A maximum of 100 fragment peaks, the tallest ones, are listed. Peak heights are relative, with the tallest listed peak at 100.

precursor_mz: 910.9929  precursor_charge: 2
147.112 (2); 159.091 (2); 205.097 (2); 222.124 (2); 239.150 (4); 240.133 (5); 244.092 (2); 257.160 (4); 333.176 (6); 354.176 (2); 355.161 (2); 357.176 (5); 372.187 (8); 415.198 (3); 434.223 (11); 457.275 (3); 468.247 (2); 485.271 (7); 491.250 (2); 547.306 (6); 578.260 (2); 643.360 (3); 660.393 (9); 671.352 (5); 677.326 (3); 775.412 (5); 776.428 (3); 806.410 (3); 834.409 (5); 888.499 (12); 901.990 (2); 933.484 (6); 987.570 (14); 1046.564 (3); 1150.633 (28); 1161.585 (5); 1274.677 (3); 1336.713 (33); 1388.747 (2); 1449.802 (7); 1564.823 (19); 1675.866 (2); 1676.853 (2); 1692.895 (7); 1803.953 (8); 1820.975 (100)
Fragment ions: 147.112 = y1; 159.091 = imm W; 239.150 = b2-H2O; 240.133 = b2-NH3; 244.092 = internal-QD; 257.160 = b2; 333.176 = y3; 354.176 = b3-H2O; 355.161 = b3-NH3; 357.176 = internal-QDI; 372.187 = b3; 415.198 = internal-DIW; 434.223 = y4; 457.275 = a4; 468.247 = b4-NH3; 485.271 = b4; 491.250 = internal-YVID; 547.306 = y5; 578.260 = internal-DIWY; 643.360 = y6-NH3; 660.393 = y6; 671.352 = b5; 775.412 = y7; 834.409 = b6; 888.499 = y8; 901.990 = precursor-H2O++; 933.484 = b7; 987.570 = y9; 1046.564 = b8; 1150.633 = y10; 1161.585 = b9; 1274.677 = b10; 1336.713 = y11; 1449.802 = y12; 1564.823 = y13; 1675.866 = y14-NH3; 1692.895 = y14; 1820.975 = precursor
Candidate sequences:
1) KQDIWYVIDLLTGEK [0.99]
Elemental formula: C85H133N19O25
Intensity explained: 94%
Backbone bonds with an ion: 13 of 14
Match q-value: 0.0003
Protein's organism: Homo sapiens
Residues whose order the peaks leave open: G13-E14

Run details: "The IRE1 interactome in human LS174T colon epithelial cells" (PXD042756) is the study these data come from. The origin of the sample is Homo sapiens. Experimental condition: strain: LS174T; material: colon epithelial cell line. Proteins were subjected to digestion with trypsin. Tandem mass spectra were obtained on Q Exactive. These are deconvoluted peaks, so an ion of higher charge, the precursor included, can appear at its 1+ m/z.